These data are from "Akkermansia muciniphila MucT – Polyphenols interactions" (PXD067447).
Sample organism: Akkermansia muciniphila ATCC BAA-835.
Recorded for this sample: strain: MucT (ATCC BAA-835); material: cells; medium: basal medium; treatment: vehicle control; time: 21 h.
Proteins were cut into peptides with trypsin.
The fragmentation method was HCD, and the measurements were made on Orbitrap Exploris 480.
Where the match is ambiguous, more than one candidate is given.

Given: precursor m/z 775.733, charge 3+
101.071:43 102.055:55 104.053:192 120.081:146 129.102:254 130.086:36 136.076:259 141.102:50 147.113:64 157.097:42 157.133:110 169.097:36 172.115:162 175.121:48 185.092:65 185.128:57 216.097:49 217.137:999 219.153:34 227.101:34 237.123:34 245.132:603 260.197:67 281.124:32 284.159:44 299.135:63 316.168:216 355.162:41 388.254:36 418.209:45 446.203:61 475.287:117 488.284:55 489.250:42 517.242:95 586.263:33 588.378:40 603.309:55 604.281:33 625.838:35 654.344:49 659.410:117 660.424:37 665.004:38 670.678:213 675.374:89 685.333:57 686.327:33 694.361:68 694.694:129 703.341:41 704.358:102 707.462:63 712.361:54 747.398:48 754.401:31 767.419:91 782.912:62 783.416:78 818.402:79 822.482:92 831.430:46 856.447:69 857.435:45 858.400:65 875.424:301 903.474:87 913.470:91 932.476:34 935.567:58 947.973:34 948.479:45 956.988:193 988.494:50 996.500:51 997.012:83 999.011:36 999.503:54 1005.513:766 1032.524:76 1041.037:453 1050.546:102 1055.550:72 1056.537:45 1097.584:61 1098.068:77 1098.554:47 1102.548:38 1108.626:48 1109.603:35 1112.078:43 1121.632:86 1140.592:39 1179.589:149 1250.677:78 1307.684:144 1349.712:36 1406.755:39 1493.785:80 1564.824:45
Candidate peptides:
1. MLAPSNFASVKEFEDALSQLK [99%]
Mods: none; Calculated monoisotopic mass: 2324.1722 Da; Bond coverage: 19 of 20; From protein: Uncharacterized protein (Amuc_1731, B2UMJ3); Location: 437-457; Species: Akkermansia muciniphila
Ions assigned: immonium Q (101.071); immonium E (102.055); immonium M (104.053); immonium F (120.081); y1-H2O (129.102); y1-NH3 (130.086); internal AP-CO (141.102); y1 (147.113); internal PS-CO (157.097); internal LA-CO (157.133); internal AP (169.097); internal PS (185.092); internal LA (185.128); internal SQ (216.097); a2 (217.137); b2 (245.132); y2 (260.197); internal PSN-H2O (281.124); internal PSN (299.135); b3 (316.168); y3 (388.254); internal PSNF (446.203); y4 (475.287); internal PSNFA (517.242); y5 (588.378); y11^2 (654.344); y6 (659.410); y18^3 (670.678); y19^3 (694.361); y19^3 M+1 (694.694); b13-NH3^2 (703.341); y13^2 (747.398); y14^2 (782.912); y14^2 M+1 (783.416); y15^2 (856.447); y8 (903.474); y16^2 (913.470); y17-H2O^2 (947.973); y17-NH3^2 (948.479); y17^2 (956.988); y18-H2O^2 (996.500); y18^2 (1005.513); y9-H2O (1032.524); y19^2 (1041.037); y9 (1050.546); y20^2 (1097.584); y10 (1179.589); y11 (1307.684); y12 (1406.755); y13 (1493.785); y14 (1564.824)
Looks chimeric with: FVKEYRDSTYLKTAMYLLGETYTNLGNTDEAIR (5+, m/z 775.99): y1 (175.121); y4 (488.284); y5 (603.309); y6 (704.358); y7 (818.402); y8 (875.424); y10 (1102.548)